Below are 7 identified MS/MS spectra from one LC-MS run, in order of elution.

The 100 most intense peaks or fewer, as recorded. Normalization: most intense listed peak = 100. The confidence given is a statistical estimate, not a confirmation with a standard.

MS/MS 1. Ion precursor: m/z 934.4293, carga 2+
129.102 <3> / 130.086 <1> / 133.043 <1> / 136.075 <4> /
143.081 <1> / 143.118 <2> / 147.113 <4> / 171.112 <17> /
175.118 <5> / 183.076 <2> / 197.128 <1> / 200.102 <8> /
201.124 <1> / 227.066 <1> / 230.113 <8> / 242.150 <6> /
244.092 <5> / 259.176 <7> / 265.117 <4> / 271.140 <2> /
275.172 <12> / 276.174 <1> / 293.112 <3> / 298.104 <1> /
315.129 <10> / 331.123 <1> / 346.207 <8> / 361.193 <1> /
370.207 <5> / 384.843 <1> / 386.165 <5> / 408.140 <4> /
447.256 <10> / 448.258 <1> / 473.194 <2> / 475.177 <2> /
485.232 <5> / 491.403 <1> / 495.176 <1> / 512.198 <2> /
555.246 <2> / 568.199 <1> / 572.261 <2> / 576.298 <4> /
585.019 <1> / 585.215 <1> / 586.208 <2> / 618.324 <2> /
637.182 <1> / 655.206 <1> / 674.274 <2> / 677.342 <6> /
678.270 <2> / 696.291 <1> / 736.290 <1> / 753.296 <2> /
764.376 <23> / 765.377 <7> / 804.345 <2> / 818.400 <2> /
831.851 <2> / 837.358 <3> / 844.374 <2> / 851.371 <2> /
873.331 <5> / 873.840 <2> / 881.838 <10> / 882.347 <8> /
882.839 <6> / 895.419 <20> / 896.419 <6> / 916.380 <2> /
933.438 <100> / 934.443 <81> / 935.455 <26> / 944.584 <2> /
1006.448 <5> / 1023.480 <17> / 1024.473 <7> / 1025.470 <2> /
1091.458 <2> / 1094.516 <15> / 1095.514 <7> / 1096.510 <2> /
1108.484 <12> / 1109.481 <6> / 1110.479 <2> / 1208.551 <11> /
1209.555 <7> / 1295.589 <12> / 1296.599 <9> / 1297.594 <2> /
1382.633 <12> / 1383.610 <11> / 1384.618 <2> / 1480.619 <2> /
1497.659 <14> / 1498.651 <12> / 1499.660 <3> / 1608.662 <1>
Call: VAAQDSSNAQMSTETAGAK selected as M+1 (almost certain)
Matched intensity: 47%; Order not shown by the fragments: V1-A2, G17-A18
Ions assigned: [(129.102, "y1-H2O"), (130.086, "y1-NH3"), (143.081, "int AA"), (143.118, "a2"), (147.113, "y1"), (171.112, "b2"), (200.102, "int AQ"), (201.124, "y2-NH3"), (230.113, "int TAG"), (242.150, "b3"), (244.092, "int QD"), (271.140, "int AAQ"), (275.172, "y3"), (276.174, "y3 isotope"), (315.129, "int AQD"), (331.123, "int QDS"), (346.207, "y4"), (370.207, "b4"), (386.165, "int AAQD"), (447.256, "y5"), (448.258, "y5 isotope"), (485.232, "b5"), (555.246, "b6-NH3"), (572.261, "b6"), (576.298, "y6"), (677.342, "y7"), (764.376, "y8"), (765.377, "y8 isotope"), (804.345, "y16-H2O^2"), (844.374, "b9"), (895.419, "y9"), (896.419, "y9 isotope"), (1006.448, "y10-NH3"), (1023.480, "y10"), (1094.516, "y11"), (1095.514, "y11 isotope"), (1096.510, "y11 2nd isotope"), (1208.551, "y12"), (1209.555, "y12 isotope"), (1295.589, "y13"), (1296.599, "y13 isotope"), (1297.594, "y13 2nd isotope"), (1382.633, "y14"), (1480.619, "y15-NH3"), (1497.659, "y15"), (1498.651, "y15 isotope"), (1499.660, "y15 2nd isotope"), (1608.662, "y16-NH3")]

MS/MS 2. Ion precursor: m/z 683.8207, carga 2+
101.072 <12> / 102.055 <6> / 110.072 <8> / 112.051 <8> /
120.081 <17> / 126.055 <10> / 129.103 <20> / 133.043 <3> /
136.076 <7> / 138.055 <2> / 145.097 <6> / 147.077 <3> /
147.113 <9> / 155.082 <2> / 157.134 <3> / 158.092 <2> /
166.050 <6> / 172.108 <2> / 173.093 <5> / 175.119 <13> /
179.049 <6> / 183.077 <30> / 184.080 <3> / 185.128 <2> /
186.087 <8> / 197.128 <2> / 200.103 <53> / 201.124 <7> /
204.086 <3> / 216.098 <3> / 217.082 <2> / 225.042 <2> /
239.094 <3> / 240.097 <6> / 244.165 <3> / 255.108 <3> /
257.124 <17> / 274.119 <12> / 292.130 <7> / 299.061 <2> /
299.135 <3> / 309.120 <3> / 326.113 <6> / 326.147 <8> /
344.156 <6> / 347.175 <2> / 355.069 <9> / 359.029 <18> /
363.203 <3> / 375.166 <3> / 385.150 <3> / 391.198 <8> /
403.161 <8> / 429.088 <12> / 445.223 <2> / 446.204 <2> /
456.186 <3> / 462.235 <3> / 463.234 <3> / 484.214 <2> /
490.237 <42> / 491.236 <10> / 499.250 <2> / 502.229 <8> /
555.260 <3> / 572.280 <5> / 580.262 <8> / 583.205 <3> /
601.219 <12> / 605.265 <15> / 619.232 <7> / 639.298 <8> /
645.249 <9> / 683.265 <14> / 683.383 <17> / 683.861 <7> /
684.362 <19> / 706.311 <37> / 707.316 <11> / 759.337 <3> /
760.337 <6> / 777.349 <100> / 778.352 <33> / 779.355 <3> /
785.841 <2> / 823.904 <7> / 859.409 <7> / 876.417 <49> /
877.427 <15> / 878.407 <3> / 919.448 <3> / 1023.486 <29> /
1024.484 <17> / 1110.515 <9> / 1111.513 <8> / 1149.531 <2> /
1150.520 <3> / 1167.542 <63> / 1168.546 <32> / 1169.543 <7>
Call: AQGSFVATN(deam)GSGNR (almost certain)
Matched intensity: 68%; Order not shown by the fragments: A1-Q2, G10-N13
Ions assigned: [(101.072, "immonium Q"), (120.081, "immonium F"), (145.097, "int AT-CO"), (155.082, "int AT-H2O"), (158.092, "y1-NH3"), (172.108, "a2"), (173.093, "int AT"), (175.119, "y1"), (183.077, "b2-NH3"), (184.080, "b2-NH3 isotope"), (186.087, "int QG"), (200.103, "b2"), (217.082, "int TN(deam)"), (240.097, "b3-NH3"), (257.124, "b3"), (274.119, "int GSF-H2O"), (292.130, "int GSF"), (326.147, "b4-H2O"), (344.156, "b4"), (391.198, "int GSFV"), (490.237, "y5"), (491.236, "y5 isotope"), (572.280, "b6-H2O"), (605.265, "y6"), (639.298, "y13-H2O^2"), (706.311, "y7"), (707.316, "y7 isotope"), (759.337, "y8-H2O"), (777.349, "y8"), (778.352, "y8 isotope"), (779.355, "y8 2nd isotope"), (876.417, "y9"), (877.427, "y9 isotope"), (1023.486, "y10"), (1024.484, "y10 isotope"), (1110.515, "y11"), (1111.513, "y11 isotope"), (1149.531, "y12-H2O"), (1150.520, "y12-NH3"), (1167.542, "y12"), (1168.546, "y12 isotope"), (1169.543, "y12 2nd isotope")]

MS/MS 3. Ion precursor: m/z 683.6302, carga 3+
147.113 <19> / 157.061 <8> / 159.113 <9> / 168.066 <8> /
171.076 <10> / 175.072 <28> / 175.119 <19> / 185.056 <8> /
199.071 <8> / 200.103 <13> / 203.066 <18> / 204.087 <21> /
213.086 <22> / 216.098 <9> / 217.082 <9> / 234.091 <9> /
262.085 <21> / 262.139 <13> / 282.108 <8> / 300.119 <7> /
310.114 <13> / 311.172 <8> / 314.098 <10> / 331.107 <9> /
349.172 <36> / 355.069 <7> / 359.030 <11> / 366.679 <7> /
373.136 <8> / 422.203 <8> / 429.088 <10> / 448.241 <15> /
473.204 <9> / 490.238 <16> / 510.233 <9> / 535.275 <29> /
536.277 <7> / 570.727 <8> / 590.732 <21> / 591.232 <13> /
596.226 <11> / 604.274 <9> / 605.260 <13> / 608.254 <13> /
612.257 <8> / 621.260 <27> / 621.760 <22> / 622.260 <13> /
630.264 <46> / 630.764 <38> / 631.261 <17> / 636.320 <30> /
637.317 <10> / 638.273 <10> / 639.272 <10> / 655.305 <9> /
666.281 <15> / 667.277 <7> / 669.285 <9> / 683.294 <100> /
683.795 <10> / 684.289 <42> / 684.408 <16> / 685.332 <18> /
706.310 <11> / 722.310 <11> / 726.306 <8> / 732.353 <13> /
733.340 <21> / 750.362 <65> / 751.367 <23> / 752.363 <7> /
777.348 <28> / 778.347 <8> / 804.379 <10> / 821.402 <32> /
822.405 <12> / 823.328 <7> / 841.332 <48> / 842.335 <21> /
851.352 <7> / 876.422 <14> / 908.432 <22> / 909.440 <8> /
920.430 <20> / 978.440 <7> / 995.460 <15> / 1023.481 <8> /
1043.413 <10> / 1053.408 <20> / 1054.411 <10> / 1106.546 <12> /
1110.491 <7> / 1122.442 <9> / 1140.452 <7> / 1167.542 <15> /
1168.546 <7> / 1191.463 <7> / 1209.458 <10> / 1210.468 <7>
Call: DSESIHGDPDSSANTSVSDK selected as M+1 (almost certain)
Matched intensity: 51%; Order not shown by the fragments: D1-S2, E3-H6
Ions assigned: [(147.113, "y1"), (175.072, "a2"), (185.056, "b2-H2O"), (199.071, "int SE-H2O"), (203.066, "b2"), (213.086, "int DP"), (216.098, "int NT"), (217.082, "int SE"), (262.139, "y2"), (282.108, "int PDS-H2O"), (300.119, "int PDS"), (310.114, "int HGD"), (314.098, "b3-H2O"), (349.172, "y3"), (366.679, "y7-H2O^2"), (448.241, "y4"), (535.275, "y5"), (536.277, "y5 isotope"), (570.727, "b11^2"), (604.274, "y12^2"), (636.320, "y6"), (669.285, "b6"), (683.294, "precursor^3"), (726.306, "b7"), (732.353, "y7-H2O"), (733.340, "y7-NH3"), (750.362, "y7"), (751.367, "y7 isotope"), (804.379, "y8-NH3"), (821.402, "y8"), (822.405, "y8 isotope"), (823.328, "b8-H2O"), (841.332, "b8"), (842.335, "b8 isotope"), (908.432, "y9"), (909.440, "y9 isotope"), (978.440, "y10-NH3"), (995.460, "y10"), (1053.408, "b10"), (1054.411, "b10 isotope"), (1110.491, "y11"), (1122.442, "b11-H2O"), (1140.452, "b11"), (1209.458, "b12-H2O"), (1210.468, "b12-H2O isotope")]

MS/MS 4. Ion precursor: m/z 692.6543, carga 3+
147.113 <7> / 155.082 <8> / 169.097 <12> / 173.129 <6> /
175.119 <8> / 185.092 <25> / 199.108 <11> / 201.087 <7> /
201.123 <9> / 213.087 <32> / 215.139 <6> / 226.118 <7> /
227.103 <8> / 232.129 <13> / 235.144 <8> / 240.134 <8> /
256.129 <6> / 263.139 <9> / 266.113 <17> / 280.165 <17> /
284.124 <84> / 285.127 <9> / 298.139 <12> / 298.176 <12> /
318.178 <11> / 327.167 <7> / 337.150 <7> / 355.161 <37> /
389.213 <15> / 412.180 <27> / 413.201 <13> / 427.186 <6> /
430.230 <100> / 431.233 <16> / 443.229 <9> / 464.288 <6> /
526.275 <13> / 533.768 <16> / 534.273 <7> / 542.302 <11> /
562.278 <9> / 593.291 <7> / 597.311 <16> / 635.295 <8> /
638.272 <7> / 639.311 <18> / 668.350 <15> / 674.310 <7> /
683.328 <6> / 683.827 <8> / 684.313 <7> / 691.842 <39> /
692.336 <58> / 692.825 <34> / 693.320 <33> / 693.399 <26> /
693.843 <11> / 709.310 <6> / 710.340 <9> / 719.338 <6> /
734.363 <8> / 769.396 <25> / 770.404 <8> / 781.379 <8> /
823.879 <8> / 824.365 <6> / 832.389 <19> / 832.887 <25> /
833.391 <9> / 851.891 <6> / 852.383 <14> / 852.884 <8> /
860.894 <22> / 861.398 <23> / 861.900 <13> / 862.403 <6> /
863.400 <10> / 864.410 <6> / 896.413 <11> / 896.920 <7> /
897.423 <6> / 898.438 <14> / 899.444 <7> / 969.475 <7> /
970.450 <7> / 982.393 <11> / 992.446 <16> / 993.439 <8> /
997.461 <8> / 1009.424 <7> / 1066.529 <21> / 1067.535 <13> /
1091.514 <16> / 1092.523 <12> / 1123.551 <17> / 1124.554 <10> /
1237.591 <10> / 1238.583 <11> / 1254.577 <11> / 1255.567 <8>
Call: DPAAGPEAENGPAETAAHAGNK selected as M+1 (almost certain)
Matched intensity: 56%; Order not shown by the fragments: D1-P2, P6-E7, G20-N21
Ions assigned: [(147.113, "y1"), (155.082, "int GP"), (169.097, "int PA"), (185.092, "a2"), (199.108, "int PE-CO"), (201.087, "int EA"), (213.087, "b2"), (226.118, "int AGP"), (227.103, "int PE"), (240.134, "int PAA"), (256.129, "a3"), (266.113, "b3-H2O"), (284.124, "b3"), (285.127, "b3 isotope"), (298.139, "int PEA"), (318.178, "y3"), (327.167, "a4"), (337.150, "b4-H2O"), (355.161, "b4"), (389.213, "y4"), (412.180, "b5"), (427.186, "int PEAE"), (526.275, "y5"), (533.768, "y11^2"), (534.273, "y11^2 isotope"), (562.278, "y12^2"), (597.311, "y6"), (638.272, "b7"), (668.350, "y7"), (683.827, "y14^2"), (709.310, "b8"), (710.340, "y15-H2O^2"), (719.338, "y15^2"), (769.396, "y8"), (770.404, "y8 isotope"), (823.879, "y17-NH3^2"), (832.389, "y17^2"), (832.887, "y17^2 isotope"), (833.391, "y17^2 2nd isotope"), (851.891, "y18-H2O^2"), (852.383, "y18-NH3^2"), (852.884, "y18-NH3^2 isotope"), (860.894, "y18^2"), (861.398, "y18^2 isotope"), (861.900, "y18^2 2nd isotope"), (862.403, "y18^2 3rd isotope"), (896.413, "y19^2"), (896.920, "y19^2 isotope"), (897.423, "y19^2 2nd isotope"), (898.438, "y9"), (899.444, "y9 isotope"), (969.475, "y10"), (1009.424, "b11"), (1066.529, "y11"), (1067.535, "y11 isotope"), (1123.551, "y12"), (1124.554, "y12 isotope"), (1237.591, "y13"), (1238.583, "y13 isotope")]

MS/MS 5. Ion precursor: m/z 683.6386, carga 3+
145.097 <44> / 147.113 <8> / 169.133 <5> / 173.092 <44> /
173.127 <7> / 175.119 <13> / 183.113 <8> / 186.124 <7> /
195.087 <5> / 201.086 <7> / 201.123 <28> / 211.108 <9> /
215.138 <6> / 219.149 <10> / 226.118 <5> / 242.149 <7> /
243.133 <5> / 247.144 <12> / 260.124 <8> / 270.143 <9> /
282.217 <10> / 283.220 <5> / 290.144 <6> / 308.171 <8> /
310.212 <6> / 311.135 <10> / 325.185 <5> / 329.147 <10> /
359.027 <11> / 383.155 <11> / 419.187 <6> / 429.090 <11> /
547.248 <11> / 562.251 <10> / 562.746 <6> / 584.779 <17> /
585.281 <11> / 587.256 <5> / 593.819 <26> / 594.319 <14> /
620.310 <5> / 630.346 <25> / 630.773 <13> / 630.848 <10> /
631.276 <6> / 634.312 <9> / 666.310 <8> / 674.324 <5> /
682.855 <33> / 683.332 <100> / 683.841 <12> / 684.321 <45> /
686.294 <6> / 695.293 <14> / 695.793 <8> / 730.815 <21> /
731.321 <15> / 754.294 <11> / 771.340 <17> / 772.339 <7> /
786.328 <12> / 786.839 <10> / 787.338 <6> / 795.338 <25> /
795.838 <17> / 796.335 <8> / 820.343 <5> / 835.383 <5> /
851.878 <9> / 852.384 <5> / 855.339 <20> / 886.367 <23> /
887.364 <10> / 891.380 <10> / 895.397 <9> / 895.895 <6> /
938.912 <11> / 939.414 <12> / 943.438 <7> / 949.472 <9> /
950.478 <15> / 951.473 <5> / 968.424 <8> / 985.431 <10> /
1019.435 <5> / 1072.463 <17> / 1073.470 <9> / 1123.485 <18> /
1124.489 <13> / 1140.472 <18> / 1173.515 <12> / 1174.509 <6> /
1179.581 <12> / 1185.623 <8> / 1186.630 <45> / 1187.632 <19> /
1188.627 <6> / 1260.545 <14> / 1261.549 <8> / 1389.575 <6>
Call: TASSIEAESTSVN(deam)SHQEDR (almost certain)
Matched intensity: 37%; Order not shown by the fragments: T1-A2, S14-H15
Ions assigned: [(145.097, "a2"), (173.092, "b2"), (175.119, "y1"), (260.124, "b3"), (290.144, "y2"), (329.147, "b4-H2O"), (419.187, "y3"), (547.248, "y4"), (587.256, "y10^2"), (630.773, "y11^2"), (631.276, "y11^2 isotope"), (686.294, "y12-H2O^2"), (695.293, "y12^2"), (695.793, "y12^2 isotope"), (730.815, "y13^2"), (731.321, "y13^2 isotope"), (771.340, "y6"), (772.339, "y6 isotope"), (786.328, "y14-H2O^2"), (795.338, "y14^2"), (795.838, "y14^2 isotope"), (796.335, "y14^2 2nd isotope"), (851.878, "y15^2"), (852.384, "y15^2 isotope"), (886.367, "y7"), (887.364, "y7 isotope"), (895.397, "y16^2"), (895.895, "y16^2 isotope"), (938.912, "y17^2"), (939.414, "y17^2 isotope"), (985.431, "y8"), (1072.463, "y9"), (1073.470, "y9 isotope"), (1173.515, "y10"), (1174.509, "y10 isotope"), (1260.545, "y11"), (1261.549, "y11 isotope"), (1389.575, "y12")]

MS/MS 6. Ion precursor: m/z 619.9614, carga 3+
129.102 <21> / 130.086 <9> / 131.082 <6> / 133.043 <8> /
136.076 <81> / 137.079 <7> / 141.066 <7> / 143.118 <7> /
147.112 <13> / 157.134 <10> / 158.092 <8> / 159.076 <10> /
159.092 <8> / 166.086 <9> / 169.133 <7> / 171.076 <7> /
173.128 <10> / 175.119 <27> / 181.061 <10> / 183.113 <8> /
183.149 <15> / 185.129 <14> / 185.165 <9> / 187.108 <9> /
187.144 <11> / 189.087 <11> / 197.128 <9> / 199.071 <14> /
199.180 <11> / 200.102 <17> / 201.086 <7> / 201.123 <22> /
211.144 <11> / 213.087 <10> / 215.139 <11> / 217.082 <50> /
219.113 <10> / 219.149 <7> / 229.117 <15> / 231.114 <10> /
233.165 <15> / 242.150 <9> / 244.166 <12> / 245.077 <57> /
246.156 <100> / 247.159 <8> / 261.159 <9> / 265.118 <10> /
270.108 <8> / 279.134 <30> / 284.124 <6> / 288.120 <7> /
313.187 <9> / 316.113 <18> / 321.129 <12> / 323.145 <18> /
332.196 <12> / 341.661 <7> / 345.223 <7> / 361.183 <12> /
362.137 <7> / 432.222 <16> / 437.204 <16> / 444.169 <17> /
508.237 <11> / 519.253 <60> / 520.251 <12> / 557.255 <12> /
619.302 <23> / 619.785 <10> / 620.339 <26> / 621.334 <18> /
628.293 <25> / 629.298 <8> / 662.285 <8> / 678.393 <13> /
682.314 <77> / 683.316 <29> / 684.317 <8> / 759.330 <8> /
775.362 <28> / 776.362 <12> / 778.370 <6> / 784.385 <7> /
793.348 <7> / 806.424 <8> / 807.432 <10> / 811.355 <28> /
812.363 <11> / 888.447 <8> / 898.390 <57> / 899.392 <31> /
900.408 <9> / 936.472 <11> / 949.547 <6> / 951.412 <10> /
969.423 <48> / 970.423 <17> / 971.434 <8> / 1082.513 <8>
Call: DEAQIAFIASEYSADAR selected as M+1 (almost certain)
Matched intensity: 64%; Order not shown by the fragments: D1-E2
Ions assigned: [(131.082, "int AS-CO"), (136.076, "immonium Y"), (137.079, "immonium Y isotope"), (141.066, "int AS-H2O"), (157.134, "int IA-CO"), (158.092, "y1-NH3"), (159.076, "int AS"), (175.119, "y1"), (185.129, "int IA"), (200.102, "int AQ"), (201.086, "int EA"), (217.082, "a2"), (219.113, "int AF"), (233.165, "int FI-CO"), (242.150, "int QI"), (245.077, "b2"), (246.156, "y2"), (247.159, "y2 isotope"), (261.159, "int FI"), (288.120, "a3"), (313.187, "int AQI"), (316.113, "b3"), (332.196, "int IAF"), (341.661, "y6^2"), (361.183, "y3"), (432.222, "y4"), (444.169, "b4"), (519.253, "y5"), (520.251, "y5 isotope"), (557.255, "b5"), (628.293, "b6"), (629.298, "b6 isotope"), (682.314, "y6"), (683.316, "y6 isotope"), (684.317, "y6 2nd isotope"), (775.362, "b7"), (776.362, "b7 isotope"), (793.348, "y7-H2O"), (811.355, "y7"), (812.363, "y7 isotope"), (888.447, "b8"), (898.390, "y8"), (899.392, "y8 isotope"), (951.412, "y9-H2O"), (969.423, "y9"), (970.423, "y9 isotope"), (971.434, "y9 2nd isotope"), (1082.513, "y10")]

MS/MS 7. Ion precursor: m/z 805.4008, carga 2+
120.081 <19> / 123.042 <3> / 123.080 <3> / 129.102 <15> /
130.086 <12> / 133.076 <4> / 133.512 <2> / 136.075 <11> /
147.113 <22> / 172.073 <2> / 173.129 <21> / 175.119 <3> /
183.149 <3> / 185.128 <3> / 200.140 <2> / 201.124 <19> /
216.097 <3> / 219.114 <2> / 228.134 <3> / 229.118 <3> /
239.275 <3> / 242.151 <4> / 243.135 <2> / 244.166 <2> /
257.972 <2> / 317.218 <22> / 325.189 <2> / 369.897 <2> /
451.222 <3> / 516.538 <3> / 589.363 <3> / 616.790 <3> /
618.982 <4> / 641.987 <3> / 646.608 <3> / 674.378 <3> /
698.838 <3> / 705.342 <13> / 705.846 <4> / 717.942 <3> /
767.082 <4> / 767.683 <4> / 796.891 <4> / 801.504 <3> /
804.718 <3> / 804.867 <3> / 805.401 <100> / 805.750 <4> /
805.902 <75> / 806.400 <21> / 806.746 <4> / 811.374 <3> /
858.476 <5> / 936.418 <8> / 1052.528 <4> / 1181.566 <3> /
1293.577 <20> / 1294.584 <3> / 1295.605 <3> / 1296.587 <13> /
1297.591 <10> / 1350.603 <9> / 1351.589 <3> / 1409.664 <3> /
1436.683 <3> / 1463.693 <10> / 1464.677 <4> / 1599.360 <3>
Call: SLIDELQDEIDGLK with a sodium ion in place of a proton (+21.982 Da); the site is not settled (highly likely)
Ions assigned: [(129.102, "y1-H2O"), (130.086, "y1-NH3"), (147.113, "y1"), (173.129, "a2"), (201.124, "b2"), (229.118, "int ID"), (242.151, "int LQ"), (243.135, "int EL"), (317.218, "y3"), (674.378, "y6"), (705.342, "y12^2"), (705.846, "y12^2 isotope"), (796.891, "precursor-NH3^2"), (805.401, "precursor^2"), (805.902, "precursor^2 isotope"), (806.400, "precursor^2 2nd isotope"), (811.374, "y7"), (936.418, "b8"), (1052.528, "y9"), (1181.566, "y10"), (1293.577, "b11"), (1294.584, "b11 isotope"), (1296.587, "y11"), (1297.591, "y11 isotope"), (1350.603, "b12"), (1409.664, "y12"), (1463.693, "b13")]

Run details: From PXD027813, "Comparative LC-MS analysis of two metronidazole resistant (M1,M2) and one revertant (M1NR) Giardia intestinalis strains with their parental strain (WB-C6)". The sample originates from Giardia lamblia ATCC 50803. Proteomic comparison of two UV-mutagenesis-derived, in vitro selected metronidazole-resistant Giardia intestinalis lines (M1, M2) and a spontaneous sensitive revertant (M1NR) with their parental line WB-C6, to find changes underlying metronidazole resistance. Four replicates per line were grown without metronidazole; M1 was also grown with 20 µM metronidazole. Sample details: material: trophozoite cells; medium: TYI-S-33; strain: WB-C6; genotype: parental, metronidazole sensitive. Protein digestion was performed with trypsin. The peptide ions were fragmented by HCD; the mass spectrometer was Q Exactive Plus.